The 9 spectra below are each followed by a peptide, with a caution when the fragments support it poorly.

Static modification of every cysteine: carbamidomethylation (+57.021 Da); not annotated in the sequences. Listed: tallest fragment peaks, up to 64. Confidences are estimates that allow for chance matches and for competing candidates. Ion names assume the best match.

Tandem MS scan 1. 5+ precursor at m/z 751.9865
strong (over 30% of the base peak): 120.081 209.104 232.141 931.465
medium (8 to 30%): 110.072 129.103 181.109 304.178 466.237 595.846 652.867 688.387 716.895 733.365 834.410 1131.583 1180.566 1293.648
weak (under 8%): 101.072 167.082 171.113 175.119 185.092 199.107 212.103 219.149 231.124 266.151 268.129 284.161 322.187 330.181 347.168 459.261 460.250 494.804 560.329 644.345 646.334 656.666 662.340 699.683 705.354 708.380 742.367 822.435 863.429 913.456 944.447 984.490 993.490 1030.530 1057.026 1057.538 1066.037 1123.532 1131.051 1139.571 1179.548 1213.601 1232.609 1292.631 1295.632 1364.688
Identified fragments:
m/z 175.119: y1 +R
m/z 232.141: y2 +G
m/z 347.168: y3 +D
m/z 460.250: y4 +L
m/z 646.334: y5 +W
m/z 733.365: y6 +S
m/z 834.410: y7 +T
m/z 931.465: y8 +P
m/z 466.237: y8²⁺
m/z 1030.530: y9 +V
m/z 1131.583: y10 +T
m/z 1057.026: y19²⁺
m/z 494.804: b9²⁺
m/z 560.329: b10²⁺ +M
m/z 595.846: b11²⁺ +A
m/z 652.867: b12²⁺ +N
m/z 688.387: b13²⁺ +A
m/z 459.261: b13³⁺
m/z 716.895: b14²⁺ +G
m/z 822.435: b16²⁺ +PN
m/z 1066.037: b21²⁺
m/z 1139.571: b22²⁺ +F
m/z 913.456: y8-H2O
m/z 644.345: b12-NH3²⁺
m/z 708.380: b14-NH3²⁺
m/z 993.490: b20-NH3²⁺
m/z 1057.538: b21-NH3²⁺
m/z 1131.051: b22-NH3²⁺
m/z 171.113: internal GL
m/z 199.107: internal PT
m/z 212.103: internal PN
m/z 101.072: Q immonium
m/z 110.072: H immonium
m/z 120.081: F immonium
Putative peptide: KHVRPGLLSMANAGPNTNGSQFFVTTVPTSWLDGR
Conf.: almost certain
Other candidates: nothing close
Bonds covered: 19 of 34; Source protein: Peptidyl-prolyl cis-trans isomerase, mitochondrial (csr-1, P10255); Species: Neurospora crassa

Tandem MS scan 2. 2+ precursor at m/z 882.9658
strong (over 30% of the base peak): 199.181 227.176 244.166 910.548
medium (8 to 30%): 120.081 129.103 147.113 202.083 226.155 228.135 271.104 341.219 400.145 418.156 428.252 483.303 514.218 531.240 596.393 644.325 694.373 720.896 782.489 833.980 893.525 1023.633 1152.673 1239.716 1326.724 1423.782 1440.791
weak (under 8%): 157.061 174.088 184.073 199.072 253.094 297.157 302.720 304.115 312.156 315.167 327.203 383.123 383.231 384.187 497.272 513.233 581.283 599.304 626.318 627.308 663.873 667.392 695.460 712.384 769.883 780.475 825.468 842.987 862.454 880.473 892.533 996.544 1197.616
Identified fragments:
m/z 147.113: y1 +K
m/z 244.166: y2 +P
m/z 581.283: y4 +RT(+79.97)
m/z 694.373: y5 +L
m/z 880.473: y7 +SV
m/z 769.883: y13²⁺
m/z 227.176: b2 +LI
m/z 341.219: b3 +N
m/z 428.252: b4 +S
m/z 644.325: b6 +SE
m/z 129.103: y1-H2O
m/z 226.155: y2-H2O
m/z 327.203: y3-H3PO4
m/z 483.303: y4-H3PO4
m/z 596.393: y5-H3PO4
m/z 695.460: y6-H3PO4
m/z 782.489: y7-H3PO4
m/z 862.454: y7-H2O
m/z 910.548: y8-H3PO4
m/z 1023.633: y9-H3PO4
m/z 1152.673: y10-H3PO4
m/z 1239.716: y11-H3PO4
m/z 663.873: y12-H3PO4²⁺
m/z 1440.791: y13-H3PO4
m/z 720.896: y13-H3PO4²⁺
m/z 497.272: b5-H2O
m/z 626.318: b6-H2O
m/z 1423.782: b13-H3PO4
m/z 199.181: a2
m/z 833.980: p-H3PO4²⁺
m/z 174.088: internal NS-CO
m/z 184.073: internal NS-H2O
m/z 202.083: internal NS
m/z 228.135: internal IN
m/z 297.157: internal INS-H2O
m/z 304.115: internal SSE
m/z 315.167: internal INS
m/z 418.156: internal NSSE
Putative peptide: LINSSEIQSVLRT(+79.97)PK
Conf.: almost certain
Other candidates: nothing close
Bonds covered: 9 of 14; Source protein: 60S ribosomal protein L4-A (NCU03757, Q1K7B7); Species: Neurospora crassa

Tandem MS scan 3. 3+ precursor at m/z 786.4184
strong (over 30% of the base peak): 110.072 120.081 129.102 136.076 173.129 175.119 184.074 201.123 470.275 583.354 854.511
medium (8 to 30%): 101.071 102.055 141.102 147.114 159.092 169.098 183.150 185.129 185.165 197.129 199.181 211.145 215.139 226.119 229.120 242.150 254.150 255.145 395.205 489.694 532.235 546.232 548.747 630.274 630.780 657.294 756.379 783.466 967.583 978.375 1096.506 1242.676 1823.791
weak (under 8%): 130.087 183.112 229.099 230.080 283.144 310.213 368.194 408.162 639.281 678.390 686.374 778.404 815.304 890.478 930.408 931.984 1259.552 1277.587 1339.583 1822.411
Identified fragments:
m/z 175.119: y1 +R
m/z 470.275: y4 +PTP
m/z 583.354: y5 +I
m/z 783.466: y7 +SL
m/z 854.511: y8 +A
m/z 967.583: y9 +L
m/z 978.375: b8
m/z 489.694: b8²⁺
m/z 546.232: b9²⁺ +L
m/z 1277.587: b11 +VS
m/z 639.281: b11²⁺
m/z 255.145: y2-NH3
m/z 1259.552: b11-H2O
m/z 630.274: b11-H2O²⁺
m/z 630.780: b11-NH3²⁺
m/z 110.072: H immonium
m/z 136.076: Y immonium
Putative peptide: YPGYMHNDLVSILASLIPTPR
Conf.: highly likely
Other candidates: nothing close
Bonds covered: 9 of 20; Source protein: Tubulin gamma chain (tbg, P53377); Species: Neurospora crassa

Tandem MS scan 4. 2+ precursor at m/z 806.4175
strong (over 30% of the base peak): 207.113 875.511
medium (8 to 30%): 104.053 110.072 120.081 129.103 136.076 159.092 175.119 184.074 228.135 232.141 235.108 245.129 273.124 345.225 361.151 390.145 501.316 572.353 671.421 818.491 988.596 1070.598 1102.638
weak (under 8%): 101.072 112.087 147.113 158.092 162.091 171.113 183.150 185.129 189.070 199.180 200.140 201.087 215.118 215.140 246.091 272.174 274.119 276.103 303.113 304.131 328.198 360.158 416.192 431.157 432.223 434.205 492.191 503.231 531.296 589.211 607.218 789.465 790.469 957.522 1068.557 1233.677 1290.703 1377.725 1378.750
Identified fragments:
m/z 175.119: y1 +R
m/z 232.141: y2 +G
m/z 345.225: y3 +I
m/z 501.316: y5 +GV
m/z 572.353: y6 +A
m/z 671.421: y7 +V
m/z 818.491: y8 +F
m/z 875.511: y9 +G
m/z 988.596: y10 +I
m/z 1102.638: y11 +N
m/z 1233.677: y12 +M
m/z 1290.703: y13 +G
m/z 1377.725: y14 +S
m/z 235.108: b2 +SF
m/z 158.092: y1-NH3
m/z 328.198: y3-NH3
m/z 304.131: b3-H2O
m/z 361.151: b4-H2O
m/z 492.191: b5-H2O
m/z 607.218: b6-NH3
m/z 207.113: a2
m/z 171.113: internal IG
m/z 189.070: internal GM
m/z 200.140: internal NI-CO
m/z 228.135: internal NI
m/z 246.091: internal MN
m/z 276.103: internal SGM
m/z 303.113: internal GMN
m/z 390.145: internal SGMN
m/z 432.223: internal NIGF
m/z 104.053: M immonium
m/z 112.087: R-NH3 immonium
m/z 120.081: F immonium
Putative peptide: SFSGMNIGFVAGVIGR
Conf.: almost certain
Other candidates: nothing close
Bonds covered: 13 of 15; Source protein: V-type proton ATPase subunit a (vph-1, Q01290); Species: Neurospora crassa

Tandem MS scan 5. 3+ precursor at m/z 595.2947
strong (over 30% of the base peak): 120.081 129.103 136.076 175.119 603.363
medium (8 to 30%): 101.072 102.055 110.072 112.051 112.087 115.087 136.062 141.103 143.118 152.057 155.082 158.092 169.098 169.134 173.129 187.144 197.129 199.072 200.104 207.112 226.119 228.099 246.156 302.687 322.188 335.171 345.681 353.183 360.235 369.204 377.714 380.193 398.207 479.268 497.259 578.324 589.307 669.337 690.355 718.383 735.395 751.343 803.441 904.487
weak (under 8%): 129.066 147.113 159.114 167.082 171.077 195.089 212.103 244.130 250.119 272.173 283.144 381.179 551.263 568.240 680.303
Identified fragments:
m/z 175.119: y1 +R
m/z 360.235: y3 +KG
m/z 589.307: y5 +ND
m/z 690.355: y6 +T
m/z 345.681: y6²⁺
m/z 803.441: y7 +I
m/z 904.487: y8 +T
m/z 158.092: y1-NH3
m/z 669.337: b7-H3PO4
m/z 335.171: b7-H3PO4²⁺
m/z 101.072: Q immonium
m/z 112.087: R-NH3 immonium
Putative peptide: GTGKT(+79.97)NQITITNDKGR
Conf.: about even
Other candidates: GT(+79.97)GKTNQITITNDKGR [about even]
Source protein: Heat shock 70 kDa protein (hsps-1, Q01233); Species: Neurospora crassa

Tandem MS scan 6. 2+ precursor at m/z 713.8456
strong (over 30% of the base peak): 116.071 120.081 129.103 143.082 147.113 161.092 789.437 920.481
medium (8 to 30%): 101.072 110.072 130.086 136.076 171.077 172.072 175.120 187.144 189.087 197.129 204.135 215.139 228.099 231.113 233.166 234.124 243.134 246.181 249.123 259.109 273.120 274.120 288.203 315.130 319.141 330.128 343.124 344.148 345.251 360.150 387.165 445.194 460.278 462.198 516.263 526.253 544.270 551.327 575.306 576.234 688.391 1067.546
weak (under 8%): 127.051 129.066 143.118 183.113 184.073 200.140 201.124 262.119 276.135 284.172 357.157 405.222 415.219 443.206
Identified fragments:
m/z 147.113: y1 +K
m/z 246.181: y2 +V
m/z 345.251: y3 +V
m/z 460.278: y4 +D
m/z 575.306: y5 +D
m/z 688.391: y6 +L
m/z 789.437: y7 +T
m/z 920.481: y8 +M
m/z 1067.546: y9 +F
m/z 189.087: b2 +ST
m/z 360.150: b4 +GN
m/z 129.103: y1-H2O
m/z 130.086: y1-NH3
m/z 171.077: b2-H2O
m/z 228.099: b3-H2O
m/z 343.124: b4-NH3
m/z 161.092: a2
m/z 172.072: internal GN
m/z 187.144: internal TL-CO
m/z 197.129: internal TL-H2O
m/z 215.139: internal TL
m/z 234.124: internal NF-CO
m/z 262.119: internal NF
m/z 273.120: internal TGN
m/z 319.141: internal GNF
m/z 330.128: internal DDV
m/z 344.148: internal LDD
m/z 445.194: internal TLDD
m/z 120.081: F immonium
Putative peptide: STGNFMTLDDVVK
Conf.: almost certain
Other candidates: nothing close
Bonds covered: 10 of 12; Source protein: Leucine--tRNA ligase, cytoplasmic (leu-6, P10857); Species: Neurospora crassa

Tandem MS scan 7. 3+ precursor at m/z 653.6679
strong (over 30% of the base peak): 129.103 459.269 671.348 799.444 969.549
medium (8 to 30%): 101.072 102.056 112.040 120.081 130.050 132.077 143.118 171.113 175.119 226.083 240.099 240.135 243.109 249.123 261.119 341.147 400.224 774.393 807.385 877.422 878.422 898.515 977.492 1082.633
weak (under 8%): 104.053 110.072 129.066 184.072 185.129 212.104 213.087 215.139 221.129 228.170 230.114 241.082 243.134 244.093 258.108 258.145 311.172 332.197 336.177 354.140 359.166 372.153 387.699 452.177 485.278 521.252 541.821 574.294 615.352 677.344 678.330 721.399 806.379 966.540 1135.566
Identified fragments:
m/z 175.119: y1 +R
m/z 459.269: y4 +GVQ
m/z 574.294: y5 +D
m/z 671.348: y6 +P
m/z 336.177: y6²⁺
m/z 799.444: y7 +K
m/z 400.224: y7²⁺
m/z 898.515: y8 +V
m/z 969.549: y9 +A
m/z 485.278: y9²⁺
m/z 1082.633: y10 +I
m/z 541.821: y10²⁺
m/z 615.352: y11²⁺ +F
m/z 130.050: b1 +(+42.01)-S
m/z 244.093: b2 +N
m/z 372.153: b3 +Q
m/z 721.399: y13-NH3²⁺
m/z 226.083: b2-H2O
m/z 354.140: b3-H2O
m/z 102.056: a1
m/z 143.118: internal AV-CO
m/z 171.113: internal AV
m/z 185.129: internal IA
m/z 212.104: internal QT-H2O
m/z 213.087: internal PD
m/z 221.129: internal TF-CO
m/z 228.170: internal VK
m/z 230.114: internal QT
m/z 240.099: internal QE-H2O
m/z 243.109: internal NQ
m/z 249.123: internal TF
m/z 258.108: internal QE
m/z 332.197: internal FIA
m/z 101.072: Q immonium
m/z 120.081: F immonium
Putative peptide: (+42.01)-SNQEQTFIAVKPDGVQR
Conf.: almost certain
Other candidates: nothing close
Bonds covered: 12 of 16; Source protein: Nucleoside diphosphate kinase (ndk-1, Q9UUY8); Species: Neurospora crassa

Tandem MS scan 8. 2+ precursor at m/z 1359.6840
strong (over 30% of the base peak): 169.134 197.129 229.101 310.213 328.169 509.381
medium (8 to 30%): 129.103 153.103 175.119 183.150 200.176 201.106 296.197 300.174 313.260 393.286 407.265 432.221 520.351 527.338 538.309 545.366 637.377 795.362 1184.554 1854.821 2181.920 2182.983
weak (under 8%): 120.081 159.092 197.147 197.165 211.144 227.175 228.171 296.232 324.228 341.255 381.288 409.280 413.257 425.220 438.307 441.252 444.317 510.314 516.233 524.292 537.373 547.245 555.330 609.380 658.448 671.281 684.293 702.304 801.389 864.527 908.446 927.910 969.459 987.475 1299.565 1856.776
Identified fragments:
m/z 175.119: y1 +R
m/z 432.221: y3 +QE
m/z 547.245: y4 +D
m/z 795.362: y6 +TF
m/z 908.446: y7 +I
m/z 1184.554: y9 +EF
m/z 1299.565: y10 +D
m/z 1854.821: y16
m/z 927.910: y16²⁺
m/z 228.171: b2 +KV
m/z 537.373: b5 +PVL
m/z 864.527: b8 +PMV
m/z 211.144: b2-NH3
m/z 407.265: b4-NH3
m/z 520.351: b5-NH3
m/z 200.176: a2
m/z 509.381: a5
m/z 296.197: internal VPV
m/z 310.213: internal PVL
m/z 328.169: internal PMV
m/z 409.280: internal VPVL
m/z 425.220: internal PMVP
m/z 441.252: internal VLPM
m/z 120.081: F immonium
Putative peptide: KVPVLPMVPAGCGLDEFITFDQER
Conf.: highly likely
Other candidates: nothing close
Bonds covered: 10 of 23; Source protein: Acetolactate synthase (NCU07982, V5INN6); Species: Neurospora crassa

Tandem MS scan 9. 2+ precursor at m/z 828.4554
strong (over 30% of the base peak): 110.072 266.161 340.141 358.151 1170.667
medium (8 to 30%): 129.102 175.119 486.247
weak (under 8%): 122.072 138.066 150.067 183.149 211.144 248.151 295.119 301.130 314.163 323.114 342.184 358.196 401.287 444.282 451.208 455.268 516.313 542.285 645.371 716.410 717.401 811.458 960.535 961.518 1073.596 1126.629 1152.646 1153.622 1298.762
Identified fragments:
m/z 175.119: y1 +R
m/z 645.371: y7
m/z 716.410: y8 +A
m/z 960.535: y10 +MI
m/z 1170.667: y12 +PI
m/z 1298.762: y13 +K
m/z 358.151: b3 +GYH
m/z 486.247: b4 +K
m/z 1152.646: y12-H2O
m/z 340.141: b3-H2O
m/z 183.149: internal PI-CO
m/z 211.144: internal PI
m/z 266.161: internal HK
m/z 301.130: internal YH
m/z 342.184: internal PIM
m/z 455.268: internal PIMI
m/z 110.072: H immonium
Putative peptide: GYHKPIMIAGGVGTVR
Conf.: highly likely
Other candidates: nothing close
Bonds covered: 6 of 15; Source protein: Phosphoribosylformylglycinamidine synthase (NCU08685, Q7S8V0); Species: Neurospora crassa

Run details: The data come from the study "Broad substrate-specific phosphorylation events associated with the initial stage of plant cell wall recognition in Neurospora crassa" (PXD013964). The sample was prepared from Neurospora crassa. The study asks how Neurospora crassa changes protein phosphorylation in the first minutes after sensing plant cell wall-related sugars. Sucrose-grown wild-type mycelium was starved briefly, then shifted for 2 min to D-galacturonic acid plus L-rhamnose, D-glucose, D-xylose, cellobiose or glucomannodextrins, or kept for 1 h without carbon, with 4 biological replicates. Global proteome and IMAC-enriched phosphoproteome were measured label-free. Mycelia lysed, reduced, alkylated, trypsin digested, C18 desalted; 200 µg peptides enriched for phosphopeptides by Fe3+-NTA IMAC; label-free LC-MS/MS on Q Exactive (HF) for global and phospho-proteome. Proteolytic enzyme: trypsin.